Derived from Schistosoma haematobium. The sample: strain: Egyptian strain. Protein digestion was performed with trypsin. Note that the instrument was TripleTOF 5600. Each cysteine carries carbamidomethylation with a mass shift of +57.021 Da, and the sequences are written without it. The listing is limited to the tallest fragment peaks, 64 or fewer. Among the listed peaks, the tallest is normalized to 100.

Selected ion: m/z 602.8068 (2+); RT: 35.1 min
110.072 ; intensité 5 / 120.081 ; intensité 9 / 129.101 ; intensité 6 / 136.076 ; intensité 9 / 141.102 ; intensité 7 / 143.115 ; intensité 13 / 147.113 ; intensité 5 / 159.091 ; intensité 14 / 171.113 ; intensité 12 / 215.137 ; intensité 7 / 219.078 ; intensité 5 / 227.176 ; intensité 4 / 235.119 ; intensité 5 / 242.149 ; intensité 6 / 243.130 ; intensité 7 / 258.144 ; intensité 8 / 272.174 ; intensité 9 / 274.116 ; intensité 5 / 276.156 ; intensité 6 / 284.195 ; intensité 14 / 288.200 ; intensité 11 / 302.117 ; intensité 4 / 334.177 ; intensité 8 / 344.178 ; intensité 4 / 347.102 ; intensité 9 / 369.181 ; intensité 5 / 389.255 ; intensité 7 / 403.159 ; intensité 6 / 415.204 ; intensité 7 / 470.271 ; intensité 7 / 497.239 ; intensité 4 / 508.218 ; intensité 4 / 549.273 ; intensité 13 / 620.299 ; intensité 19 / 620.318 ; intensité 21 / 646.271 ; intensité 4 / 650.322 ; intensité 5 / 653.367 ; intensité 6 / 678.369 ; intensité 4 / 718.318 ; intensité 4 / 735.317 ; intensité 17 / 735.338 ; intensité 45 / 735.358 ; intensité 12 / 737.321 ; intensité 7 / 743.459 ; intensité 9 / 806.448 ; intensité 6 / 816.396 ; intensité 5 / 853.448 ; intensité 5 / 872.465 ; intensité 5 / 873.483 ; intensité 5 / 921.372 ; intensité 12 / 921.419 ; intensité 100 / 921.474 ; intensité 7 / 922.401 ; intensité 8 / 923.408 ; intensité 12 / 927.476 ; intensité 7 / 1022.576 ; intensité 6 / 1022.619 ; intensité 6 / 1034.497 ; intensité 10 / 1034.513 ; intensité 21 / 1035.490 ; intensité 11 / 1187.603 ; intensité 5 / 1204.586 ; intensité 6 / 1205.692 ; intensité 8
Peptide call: GLLWDACLEK
Assignment confidence: 99%
Modified residues: only the fixed ones
Calculated monoisotopic mass: 1203.5958 Da
Cleavages seen: 7 of 9
Taxon: Schistosoma haematobium
Residues whose order the peaks leave open: G1-L2, C7-L8
Fragment assignments:
147.113	y1 +K
276.156	y2 +E
549.273	y4 +CL
620.299	y5 +A
735.338	y6 +D
921.419	y7 +W
1034.497	y8 +L
171.113	b2 +GL
284.195	b3 +L
470.271	b4 +W
129.101	y1-H2O
258.144	y2-H2O
718.318	y6-NH3
143.115	a2
227.176	internal-LL
302.117	internal-WD
347.102	internal-DAC
159.091	Imm-W